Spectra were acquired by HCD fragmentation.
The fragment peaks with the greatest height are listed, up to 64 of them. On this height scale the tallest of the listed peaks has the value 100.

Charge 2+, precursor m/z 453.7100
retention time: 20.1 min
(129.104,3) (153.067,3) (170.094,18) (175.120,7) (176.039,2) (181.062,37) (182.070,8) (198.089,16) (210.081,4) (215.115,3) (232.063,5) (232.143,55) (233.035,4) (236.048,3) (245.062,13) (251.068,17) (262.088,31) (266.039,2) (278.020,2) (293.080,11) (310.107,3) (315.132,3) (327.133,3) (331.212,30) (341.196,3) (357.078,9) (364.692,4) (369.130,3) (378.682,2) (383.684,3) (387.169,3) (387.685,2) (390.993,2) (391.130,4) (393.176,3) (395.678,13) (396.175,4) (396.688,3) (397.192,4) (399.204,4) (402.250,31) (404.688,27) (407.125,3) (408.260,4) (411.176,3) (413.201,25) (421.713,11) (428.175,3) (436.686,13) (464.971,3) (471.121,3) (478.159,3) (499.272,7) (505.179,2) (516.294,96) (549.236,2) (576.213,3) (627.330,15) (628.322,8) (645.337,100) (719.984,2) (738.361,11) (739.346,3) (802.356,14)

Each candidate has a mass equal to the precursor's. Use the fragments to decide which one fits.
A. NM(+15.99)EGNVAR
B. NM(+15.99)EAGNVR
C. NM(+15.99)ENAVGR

(C)
The b and y ions that match come to 6 for A, 6 for B and 11 for C.

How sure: almost certain, 99%
Explained peaks: 175.120 is y1, 198.089 is b2-CH4SO, 215.115 is y2-NH3, 232.143 is y2, 245.062 is b2-NH3, 262.088 is b2, 315.132 is ENA internal, 327.133 is b3-CH4SO, 331.212 is y3, 364.692 is y7-CH4SO++, 387.685 is y7-H2O++, 391.130 is b3, 396.688 is y7++, 402.250 is y4, 421.713 is parent-CH4SO++, 499.272 is y5-NH3, 505.179 is b4, 516.294 is y5, 576.213 is b5, 627.330 is y6-H2O, 645.337 is y6